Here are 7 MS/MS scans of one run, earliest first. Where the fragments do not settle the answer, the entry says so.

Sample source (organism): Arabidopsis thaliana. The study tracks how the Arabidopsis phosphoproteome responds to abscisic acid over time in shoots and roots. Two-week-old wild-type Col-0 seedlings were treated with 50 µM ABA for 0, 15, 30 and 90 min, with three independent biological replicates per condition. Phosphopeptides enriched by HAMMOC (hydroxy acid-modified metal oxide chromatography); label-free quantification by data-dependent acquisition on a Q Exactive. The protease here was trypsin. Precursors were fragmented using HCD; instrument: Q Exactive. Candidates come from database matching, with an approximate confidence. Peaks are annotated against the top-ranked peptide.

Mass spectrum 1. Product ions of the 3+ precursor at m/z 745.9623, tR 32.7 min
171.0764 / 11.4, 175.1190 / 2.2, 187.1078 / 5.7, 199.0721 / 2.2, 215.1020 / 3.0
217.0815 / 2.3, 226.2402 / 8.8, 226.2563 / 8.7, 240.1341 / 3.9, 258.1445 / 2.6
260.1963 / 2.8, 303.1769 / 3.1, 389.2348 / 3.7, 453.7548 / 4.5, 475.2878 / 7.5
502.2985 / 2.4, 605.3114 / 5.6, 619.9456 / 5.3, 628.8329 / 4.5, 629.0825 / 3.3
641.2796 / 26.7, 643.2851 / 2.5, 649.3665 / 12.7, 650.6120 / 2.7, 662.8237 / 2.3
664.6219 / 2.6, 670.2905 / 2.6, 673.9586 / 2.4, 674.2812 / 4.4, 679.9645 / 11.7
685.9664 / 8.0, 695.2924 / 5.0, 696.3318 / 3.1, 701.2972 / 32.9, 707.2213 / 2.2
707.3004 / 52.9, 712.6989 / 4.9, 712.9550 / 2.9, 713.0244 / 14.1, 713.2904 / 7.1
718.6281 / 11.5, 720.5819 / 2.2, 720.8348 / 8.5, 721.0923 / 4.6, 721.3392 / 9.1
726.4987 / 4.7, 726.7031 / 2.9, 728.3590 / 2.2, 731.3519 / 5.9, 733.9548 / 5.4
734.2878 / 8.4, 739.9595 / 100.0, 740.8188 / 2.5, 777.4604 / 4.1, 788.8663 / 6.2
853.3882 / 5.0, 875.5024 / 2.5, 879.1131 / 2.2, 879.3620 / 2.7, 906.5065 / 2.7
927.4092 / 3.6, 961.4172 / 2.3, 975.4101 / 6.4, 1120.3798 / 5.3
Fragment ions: y2 (260.1963), y4 (502.2985), y5 (649.3665), y6 (777.4604), y6^2 (389.2348), y7 (906.5065), y7^2 (453.7548), y10^2 (605.3114), y11^2 (662.8237), y12^2 (731.3519), y13^2 (788.8663), y14^2 (853.3882), b2 (217.0815), y16-H3PO4^2 (961.4172), b2-H2O (199.0721), precursor-H2O^3 (739.9595)
Assignment: ESS(ph)M(ox)EDHDSSEEKFQNLK (0.95)
Matched intensity: 32%
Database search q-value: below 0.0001
Residues whose order the peaks leave open: E1-S2, S3-M4, S9-E11, Q15-N16, L17-K18

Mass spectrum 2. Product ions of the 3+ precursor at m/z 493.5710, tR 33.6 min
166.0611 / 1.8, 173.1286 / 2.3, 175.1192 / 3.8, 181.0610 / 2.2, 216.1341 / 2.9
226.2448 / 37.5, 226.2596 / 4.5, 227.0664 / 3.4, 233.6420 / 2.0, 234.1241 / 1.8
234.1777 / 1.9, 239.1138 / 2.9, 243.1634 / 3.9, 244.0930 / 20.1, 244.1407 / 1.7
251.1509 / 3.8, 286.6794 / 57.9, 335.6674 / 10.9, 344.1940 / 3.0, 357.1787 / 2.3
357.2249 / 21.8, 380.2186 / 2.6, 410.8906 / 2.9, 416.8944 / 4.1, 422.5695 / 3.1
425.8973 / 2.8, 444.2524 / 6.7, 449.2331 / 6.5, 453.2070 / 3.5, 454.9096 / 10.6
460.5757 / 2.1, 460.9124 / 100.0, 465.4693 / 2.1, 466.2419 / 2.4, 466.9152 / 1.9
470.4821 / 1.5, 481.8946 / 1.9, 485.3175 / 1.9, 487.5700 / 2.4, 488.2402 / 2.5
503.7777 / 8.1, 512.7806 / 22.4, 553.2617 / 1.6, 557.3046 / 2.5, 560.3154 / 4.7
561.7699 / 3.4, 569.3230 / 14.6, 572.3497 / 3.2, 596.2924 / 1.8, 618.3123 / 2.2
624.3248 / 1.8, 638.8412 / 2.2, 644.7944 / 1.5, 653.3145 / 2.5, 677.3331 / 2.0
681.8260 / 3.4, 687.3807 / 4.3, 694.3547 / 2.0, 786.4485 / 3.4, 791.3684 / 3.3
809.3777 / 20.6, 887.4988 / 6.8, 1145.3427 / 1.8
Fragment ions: y1 (175.1192), y5^2 (335.6674), y9^2 (561.7699), y10^2 (618.3123), b2 (244.0930), b3 (357.1787), b6 (694.3547), b7 (809.3777), y2-H3PO4 (244.1407), y3-H3PO4 (357.2249), y4-H3PO4 (485.3175), y4-H3PO4^2 (243.1634), y5-H3PO4 (572.3497), y5-H3PO4^2 (286.6794), y6-H3PO4 (687.3807), y6-H3PO4^2 (344.1940), y7-H3PO4 (786.4485), y8-H3PO4 (887.4988), y8-H3PO4^2 (444.2524), y9-H3PO4^2 (512.7806), y9-NH3^2 (553.2617), y10-H3PO4^2 (569.3230), b2-NH3 (227.0664), b6-NH3 (677.3331), b7-H2O (791.3684), precursor-H3PO4^3 (460.9124), precursor-H2O^3 (487.5700), internal SK (216.1341), internal HT (239.1138), internal LH (251.1509), internal HTVD (453.2070)
Assignment: DQLHTVDSKLS(ph)R (0.98)
Matched intensity: 72%
Residues whose order the peaks leave open: D1-Q2, H4-V6, S8-S11

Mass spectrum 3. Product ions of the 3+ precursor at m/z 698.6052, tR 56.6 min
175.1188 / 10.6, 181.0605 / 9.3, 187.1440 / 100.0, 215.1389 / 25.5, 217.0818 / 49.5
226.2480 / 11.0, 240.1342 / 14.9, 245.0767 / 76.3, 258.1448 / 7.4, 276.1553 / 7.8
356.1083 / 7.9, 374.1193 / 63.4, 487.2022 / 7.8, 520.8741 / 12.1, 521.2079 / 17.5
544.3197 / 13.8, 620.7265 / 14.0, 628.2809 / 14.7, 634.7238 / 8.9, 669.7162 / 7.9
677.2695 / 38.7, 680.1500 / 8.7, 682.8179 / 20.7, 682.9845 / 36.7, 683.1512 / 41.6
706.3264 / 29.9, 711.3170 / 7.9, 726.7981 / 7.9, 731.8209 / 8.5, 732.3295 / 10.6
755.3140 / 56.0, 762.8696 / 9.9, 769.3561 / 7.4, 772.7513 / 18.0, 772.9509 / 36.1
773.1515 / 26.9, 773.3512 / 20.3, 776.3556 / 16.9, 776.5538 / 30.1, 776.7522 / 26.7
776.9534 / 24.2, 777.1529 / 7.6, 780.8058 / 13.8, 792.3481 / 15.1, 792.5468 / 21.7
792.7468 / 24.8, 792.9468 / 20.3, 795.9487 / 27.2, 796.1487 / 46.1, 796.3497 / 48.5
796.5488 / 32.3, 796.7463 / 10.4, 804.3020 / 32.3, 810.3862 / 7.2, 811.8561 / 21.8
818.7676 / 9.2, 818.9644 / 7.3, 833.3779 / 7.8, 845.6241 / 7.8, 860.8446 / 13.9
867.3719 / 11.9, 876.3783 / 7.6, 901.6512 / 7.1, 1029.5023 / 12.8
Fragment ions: y1 (175.1188), y5 (544.3197), y6 (711.3170), y11^2 (669.7162), y14^2 (804.3020), y15^2 (860.8446), b2 (245.0767), b3 (374.1193), b4 (487.2022), y11-H3PO4^2 (620.7265), y12-H3PO4^2 (677.2695), y13-H3PO4^2 (726.7981), y14-H3PO4^2 (755.3140), y15-H3PO4^2 (811.8561), y16-H3PO4^2 (876.3783), b3-H2O (356.1083), a2 (217.0818)
Assignment: DEELGVIS(ph)DDDDS(ph)PSGKR (0.98)
Matched intensity: 32%
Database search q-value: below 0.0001
Residues whose order the peaks leave open: D1-E2, G5-I7, S8-D12, P14-K17

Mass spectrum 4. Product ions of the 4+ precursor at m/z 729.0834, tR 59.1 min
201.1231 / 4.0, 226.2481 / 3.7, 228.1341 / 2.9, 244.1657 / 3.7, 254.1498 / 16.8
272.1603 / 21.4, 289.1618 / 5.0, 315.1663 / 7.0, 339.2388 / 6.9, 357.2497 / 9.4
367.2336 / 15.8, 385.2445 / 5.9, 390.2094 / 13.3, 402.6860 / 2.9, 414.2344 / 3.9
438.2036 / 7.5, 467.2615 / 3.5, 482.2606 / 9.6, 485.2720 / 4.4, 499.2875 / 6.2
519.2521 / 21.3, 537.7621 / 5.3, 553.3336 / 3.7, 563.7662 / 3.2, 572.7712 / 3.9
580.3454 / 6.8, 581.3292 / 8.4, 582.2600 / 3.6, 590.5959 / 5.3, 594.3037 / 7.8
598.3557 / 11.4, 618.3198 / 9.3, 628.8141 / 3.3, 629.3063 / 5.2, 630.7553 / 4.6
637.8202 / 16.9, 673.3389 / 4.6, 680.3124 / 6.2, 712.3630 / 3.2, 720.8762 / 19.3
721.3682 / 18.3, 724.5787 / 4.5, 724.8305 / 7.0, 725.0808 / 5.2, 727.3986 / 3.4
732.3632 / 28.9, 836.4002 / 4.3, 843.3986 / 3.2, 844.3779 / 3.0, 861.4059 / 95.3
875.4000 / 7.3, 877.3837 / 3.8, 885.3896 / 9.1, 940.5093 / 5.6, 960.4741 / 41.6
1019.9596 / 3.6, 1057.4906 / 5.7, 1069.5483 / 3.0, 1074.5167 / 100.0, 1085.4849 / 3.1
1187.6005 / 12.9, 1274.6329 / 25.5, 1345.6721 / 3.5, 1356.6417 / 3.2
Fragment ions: y2 (244.1657), y7 (877.3837), y16^2 (885.3896), y16^3 (590.5959), y19^2 (1019.9596), y19^3 (680.3124), b7^2 (402.6860), b8 (875.4000), b8^2 (438.2036), b11^2 (572.7712), y7-H3PO4^2 (390.2094), y16-H3PO4^2 (836.4002), b11-H2O^2 (563.7662), precursor-H2O^4 (724.5787), precursor-NH3^4 (724.8305), precursor-NH3^4 13C (725.0808)
Assignment: ETHEVHAAPATPGNSYSSSITDHLS(ph)PK (0.40); else ETHEVHAAPATPGNSYSSSIT(ph)DHLSPK (0.20)
The peaks do not settle the modification site.
Another precursor seems to contribute: LASINVENVETNR, charge 2, m/z 729.88; its peaks: b3 (272.1603), y2 (289.1618), b4 (385.2445), b5 (499.2875), y4 (519.2521), b6 (598.3557), y5 (618.3198), b7 (727.3986), y6 (732.3632), y7 (861.4059), b9 (940.5093), y8 (960.4741), b10 (1069.5483), y9 (1074.5167), y10 (1187.6005), y11 (1274.6329), y12 (1345.6721)

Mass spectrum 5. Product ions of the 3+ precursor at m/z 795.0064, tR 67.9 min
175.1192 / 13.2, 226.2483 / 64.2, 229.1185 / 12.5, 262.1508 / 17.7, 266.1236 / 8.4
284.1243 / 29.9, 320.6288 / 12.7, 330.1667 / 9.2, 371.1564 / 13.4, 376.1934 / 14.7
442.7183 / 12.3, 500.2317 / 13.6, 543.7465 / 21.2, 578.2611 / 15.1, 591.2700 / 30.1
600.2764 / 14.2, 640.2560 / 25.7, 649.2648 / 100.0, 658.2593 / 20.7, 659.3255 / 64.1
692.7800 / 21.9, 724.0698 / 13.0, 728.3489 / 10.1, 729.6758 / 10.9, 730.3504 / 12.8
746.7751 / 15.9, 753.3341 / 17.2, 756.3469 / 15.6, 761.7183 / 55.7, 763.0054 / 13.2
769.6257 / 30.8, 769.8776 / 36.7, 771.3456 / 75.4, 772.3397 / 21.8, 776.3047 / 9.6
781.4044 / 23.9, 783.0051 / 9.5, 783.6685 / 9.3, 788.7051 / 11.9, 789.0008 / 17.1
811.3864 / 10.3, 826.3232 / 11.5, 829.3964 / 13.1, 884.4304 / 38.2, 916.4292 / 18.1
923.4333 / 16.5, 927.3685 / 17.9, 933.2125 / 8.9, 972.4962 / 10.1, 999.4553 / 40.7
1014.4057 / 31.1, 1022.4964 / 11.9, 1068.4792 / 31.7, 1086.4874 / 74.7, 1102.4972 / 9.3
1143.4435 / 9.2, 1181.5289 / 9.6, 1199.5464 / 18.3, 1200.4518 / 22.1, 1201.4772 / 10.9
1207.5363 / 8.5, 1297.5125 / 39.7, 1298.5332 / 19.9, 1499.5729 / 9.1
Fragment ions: y1 (175.1192), y2 (262.1508), y3 (376.1934), y5 (659.3255), y5^2 (330.1667), y6 (826.3232), y7 (927.3685), y8 (1014.4057), y9 (1143.4435), y11 (1297.5125), y11^2 (649.2648), y12^2 (692.7800), y13 (1499.5729), b2 (266.1236), b6 (658.2593), b7 (771.3456), b8 (884.4304), b8^2 (442.7183), b9 (999.4553), b9^2 (500.2317), b10 (1086.4874), b10^2 (543.7465), y6-H3PO4 (728.3489), y7-H3PO4 (829.3964), y8-H3PO4 (916.4292), y10-H3PO4 (1102.4972), y11-H3PO4 (1199.5464), y11-H3PO4^2 (600.2764), b6-H2O (640.2560), b6-H2O^2 (320.6288), b7-H2O (753.3341), b10-H2O (1068.4792), precursor-H2O^3 (789.0008), internal LD (229.1185), internal PGE (284.1243), internal SPGE (371.1564)
Assignment: HQTM(ox)GSILDSPGESTS(ph)PWNSR (0.99)
Matched intensity: 63%
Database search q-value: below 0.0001
Residues whose order the peaks leave open: H1-Q2, T3-S6, P11-G12, P17-W18

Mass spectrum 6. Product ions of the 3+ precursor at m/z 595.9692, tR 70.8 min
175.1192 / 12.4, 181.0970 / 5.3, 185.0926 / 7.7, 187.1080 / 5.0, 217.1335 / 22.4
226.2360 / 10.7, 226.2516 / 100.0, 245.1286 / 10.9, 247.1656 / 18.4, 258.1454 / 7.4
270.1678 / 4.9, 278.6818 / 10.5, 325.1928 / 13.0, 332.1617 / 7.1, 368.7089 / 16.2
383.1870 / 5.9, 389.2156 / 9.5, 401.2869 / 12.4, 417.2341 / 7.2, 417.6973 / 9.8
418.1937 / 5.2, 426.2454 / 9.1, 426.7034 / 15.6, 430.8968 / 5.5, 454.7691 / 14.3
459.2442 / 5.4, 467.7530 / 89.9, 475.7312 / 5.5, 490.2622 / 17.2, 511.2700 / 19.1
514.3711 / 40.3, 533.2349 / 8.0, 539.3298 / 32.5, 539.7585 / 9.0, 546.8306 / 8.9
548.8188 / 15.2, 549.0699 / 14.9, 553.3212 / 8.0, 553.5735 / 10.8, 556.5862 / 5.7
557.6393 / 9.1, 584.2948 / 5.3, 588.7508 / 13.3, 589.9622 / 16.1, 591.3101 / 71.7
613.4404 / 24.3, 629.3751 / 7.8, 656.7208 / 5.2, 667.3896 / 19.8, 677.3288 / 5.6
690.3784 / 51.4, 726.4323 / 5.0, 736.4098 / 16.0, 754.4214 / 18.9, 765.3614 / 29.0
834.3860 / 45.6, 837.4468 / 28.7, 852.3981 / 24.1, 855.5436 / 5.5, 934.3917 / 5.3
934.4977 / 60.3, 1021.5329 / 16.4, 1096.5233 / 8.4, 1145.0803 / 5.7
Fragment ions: y3 (389.2156), y4 (490.2622), y5 (591.3101), y6 (690.3784), y7 (837.4468), y8 (934.4977), y8^2 (467.7530), y9 (1021.5329), y9^2 (511.2700), b6 (765.3614), b6^2 (383.1870), b7 (852.3981), b7^2 (426.7034), b9 (1096.5233), y2-NH3 (258.1454), y8-NH3^2 (459.2442), b4-H3PO4 (426.2454), b5-H3PO4 (539.3298), b5-H3PO4^2 (270.1678), b6-H3PO4 (667.3896), b7-H3PO4 (754.4214), b7-H2O (834.3860), b7-H2O^2 (417.6973), b7-NH3^2 (418.1937), b9-H2O^2 (539.7585), precursor-H2O^3 (589.9622), internal SP (185.0926), internal PF-CO (217.1335), internal PF (245.1286), internal SPF (332.1617)
Assignment: RLSS(ph)LQSPFVTTNQK (0.70); else RLS(ph)SLQSPFVTTNQK (0.25)
The peaks do not settle the modification site.

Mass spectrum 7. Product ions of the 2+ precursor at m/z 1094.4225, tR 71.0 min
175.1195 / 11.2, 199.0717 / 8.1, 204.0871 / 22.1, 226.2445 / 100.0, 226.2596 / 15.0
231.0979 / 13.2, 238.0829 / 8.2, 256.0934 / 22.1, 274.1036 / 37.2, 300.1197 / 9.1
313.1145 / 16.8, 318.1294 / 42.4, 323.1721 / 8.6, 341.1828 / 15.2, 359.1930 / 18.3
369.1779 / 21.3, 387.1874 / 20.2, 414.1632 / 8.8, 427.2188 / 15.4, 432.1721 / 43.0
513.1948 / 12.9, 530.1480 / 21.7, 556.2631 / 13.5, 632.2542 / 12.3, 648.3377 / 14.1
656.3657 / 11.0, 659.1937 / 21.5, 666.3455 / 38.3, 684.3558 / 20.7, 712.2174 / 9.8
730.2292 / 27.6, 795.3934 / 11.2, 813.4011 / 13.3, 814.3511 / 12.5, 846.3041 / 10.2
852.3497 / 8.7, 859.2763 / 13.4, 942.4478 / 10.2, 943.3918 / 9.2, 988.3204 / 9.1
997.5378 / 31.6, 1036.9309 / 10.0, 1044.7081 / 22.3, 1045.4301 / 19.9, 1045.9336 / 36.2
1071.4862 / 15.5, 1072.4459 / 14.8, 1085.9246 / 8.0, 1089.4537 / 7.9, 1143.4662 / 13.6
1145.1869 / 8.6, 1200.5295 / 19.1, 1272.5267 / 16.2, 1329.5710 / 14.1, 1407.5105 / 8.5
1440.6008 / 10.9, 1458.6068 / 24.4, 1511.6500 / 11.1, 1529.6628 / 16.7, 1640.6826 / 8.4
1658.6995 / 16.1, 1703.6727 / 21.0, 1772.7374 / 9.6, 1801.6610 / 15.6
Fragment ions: y4 (530.1480), y5 (659.1937), y6 (730.2292), y7 (859.2763), y8 (988.3204), y15 (1801.6610), b3 (274.1036), b4 (387.1874), b7 (684.3558), b8 (813.4011), b9 (942.4478), b10 (1071.4862), b11 (1200.5295), b12 (1329.5710), b13 (1458.6068), b14 (1529.6628), b15 (1658.6995), b16 (1772.7374), y2-H2O (231.0979), y3-H3PO4 (318.1294), y4-H3PO4 (432.1721), y6-H3PO4 (632.2542), y6-H2O (712.2174), y15-H3PO4 (1703.6727), b3-H2O (256.0934), b4-H2O (369.1779), b7-H2O (666.3455), b8-H2O (795.3934), b13-H2O (1440.6008), b14-H2O (1511.6500), b15-H2O (1640.6826), a4 (359.1930), a7 (656.3657), precursor-H3PO4^2 (1045.4301), precursor-NH3^2 (1085.9246), internal PTVE (427.2188), internal PTVEE (556.2631), precursor-H3PO4^2 13C (1045.9336)
Assignment: EGSLPTVEEEEEEAENS(ph)ET (0.99)
Matched intensity: 63%
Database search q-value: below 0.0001
Residues whose order the peaks leave open: E1-S3, P5-V7, S17-T19